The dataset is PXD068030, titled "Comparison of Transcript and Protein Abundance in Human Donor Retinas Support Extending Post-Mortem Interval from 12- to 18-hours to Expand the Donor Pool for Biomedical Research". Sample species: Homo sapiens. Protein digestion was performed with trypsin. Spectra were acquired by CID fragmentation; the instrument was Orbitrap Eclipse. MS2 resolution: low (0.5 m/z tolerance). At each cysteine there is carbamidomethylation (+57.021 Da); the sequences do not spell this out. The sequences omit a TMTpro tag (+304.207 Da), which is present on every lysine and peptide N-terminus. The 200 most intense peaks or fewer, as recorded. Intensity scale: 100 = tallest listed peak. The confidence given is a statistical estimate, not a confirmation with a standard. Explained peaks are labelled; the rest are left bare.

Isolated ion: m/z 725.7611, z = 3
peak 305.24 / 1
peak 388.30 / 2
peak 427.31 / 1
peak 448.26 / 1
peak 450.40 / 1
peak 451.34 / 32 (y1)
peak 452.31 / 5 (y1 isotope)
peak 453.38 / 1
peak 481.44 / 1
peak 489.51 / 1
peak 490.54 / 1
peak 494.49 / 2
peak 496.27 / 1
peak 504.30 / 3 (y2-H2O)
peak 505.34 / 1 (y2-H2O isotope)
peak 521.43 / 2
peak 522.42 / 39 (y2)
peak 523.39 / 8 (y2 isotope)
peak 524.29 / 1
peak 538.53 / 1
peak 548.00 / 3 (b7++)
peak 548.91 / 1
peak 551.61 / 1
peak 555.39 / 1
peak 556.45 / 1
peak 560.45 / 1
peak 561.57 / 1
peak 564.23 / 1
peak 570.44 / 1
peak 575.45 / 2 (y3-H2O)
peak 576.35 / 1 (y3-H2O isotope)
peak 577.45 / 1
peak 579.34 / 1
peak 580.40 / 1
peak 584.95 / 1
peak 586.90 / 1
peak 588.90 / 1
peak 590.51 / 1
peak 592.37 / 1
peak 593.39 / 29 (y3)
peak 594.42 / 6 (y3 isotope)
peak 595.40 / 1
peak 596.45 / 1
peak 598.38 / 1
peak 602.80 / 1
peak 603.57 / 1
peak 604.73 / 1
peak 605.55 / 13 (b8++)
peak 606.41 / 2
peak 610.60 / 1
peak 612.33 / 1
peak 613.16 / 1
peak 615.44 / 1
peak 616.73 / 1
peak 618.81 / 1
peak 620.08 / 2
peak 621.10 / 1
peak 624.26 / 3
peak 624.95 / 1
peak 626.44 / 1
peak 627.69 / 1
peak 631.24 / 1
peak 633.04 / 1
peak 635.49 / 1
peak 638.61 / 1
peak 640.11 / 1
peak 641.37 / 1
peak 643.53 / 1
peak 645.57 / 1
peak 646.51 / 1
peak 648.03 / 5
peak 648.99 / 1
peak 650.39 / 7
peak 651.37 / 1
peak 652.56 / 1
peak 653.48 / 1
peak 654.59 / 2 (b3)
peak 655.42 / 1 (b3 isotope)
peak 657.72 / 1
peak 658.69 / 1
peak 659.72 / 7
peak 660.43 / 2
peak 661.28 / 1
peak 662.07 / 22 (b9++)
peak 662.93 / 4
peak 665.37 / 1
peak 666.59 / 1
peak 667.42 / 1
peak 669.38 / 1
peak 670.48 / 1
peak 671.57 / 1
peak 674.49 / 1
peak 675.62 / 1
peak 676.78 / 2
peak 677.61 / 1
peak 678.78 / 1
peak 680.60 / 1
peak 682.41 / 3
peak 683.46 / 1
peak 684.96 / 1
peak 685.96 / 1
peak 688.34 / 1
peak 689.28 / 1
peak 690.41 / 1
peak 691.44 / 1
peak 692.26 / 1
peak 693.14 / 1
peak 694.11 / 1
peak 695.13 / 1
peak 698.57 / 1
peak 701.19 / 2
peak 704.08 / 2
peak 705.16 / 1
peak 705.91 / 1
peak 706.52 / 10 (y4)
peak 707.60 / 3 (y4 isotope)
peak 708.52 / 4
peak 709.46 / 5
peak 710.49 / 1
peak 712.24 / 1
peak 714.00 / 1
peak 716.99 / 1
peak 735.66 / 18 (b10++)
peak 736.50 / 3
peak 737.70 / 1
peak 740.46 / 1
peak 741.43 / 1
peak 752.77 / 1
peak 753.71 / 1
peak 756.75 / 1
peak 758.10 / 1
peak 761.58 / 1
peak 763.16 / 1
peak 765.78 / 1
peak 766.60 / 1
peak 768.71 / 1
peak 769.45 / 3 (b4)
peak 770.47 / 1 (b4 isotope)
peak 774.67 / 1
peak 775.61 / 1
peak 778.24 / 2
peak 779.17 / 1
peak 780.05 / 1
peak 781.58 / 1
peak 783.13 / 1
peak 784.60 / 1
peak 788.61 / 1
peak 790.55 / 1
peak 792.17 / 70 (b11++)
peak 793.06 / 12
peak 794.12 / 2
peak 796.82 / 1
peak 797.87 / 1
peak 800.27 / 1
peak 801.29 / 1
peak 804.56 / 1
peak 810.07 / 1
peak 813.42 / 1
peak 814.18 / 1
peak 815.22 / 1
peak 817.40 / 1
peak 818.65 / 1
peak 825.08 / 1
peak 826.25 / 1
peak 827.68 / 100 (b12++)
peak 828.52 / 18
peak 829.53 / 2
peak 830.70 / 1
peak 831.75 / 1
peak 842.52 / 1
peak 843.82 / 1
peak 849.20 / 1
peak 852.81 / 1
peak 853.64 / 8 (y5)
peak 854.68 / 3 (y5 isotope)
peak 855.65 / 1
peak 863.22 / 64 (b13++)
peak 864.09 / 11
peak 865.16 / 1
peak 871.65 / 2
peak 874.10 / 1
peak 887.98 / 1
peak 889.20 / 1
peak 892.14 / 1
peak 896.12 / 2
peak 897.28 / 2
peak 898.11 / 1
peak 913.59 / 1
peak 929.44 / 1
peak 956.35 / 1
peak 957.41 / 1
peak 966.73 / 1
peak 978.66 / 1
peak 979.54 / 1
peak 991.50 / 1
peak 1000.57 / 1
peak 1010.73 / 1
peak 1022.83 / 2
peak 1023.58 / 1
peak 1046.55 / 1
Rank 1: HLVDPIDDLFLAAK [very strong, 99%]
Formula: C89[13C]14H165N19[15N]4O27
Backbone bonds with an ion: 9 of 13
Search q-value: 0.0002
Residues the ladder does not order: H1-V3, P5-D7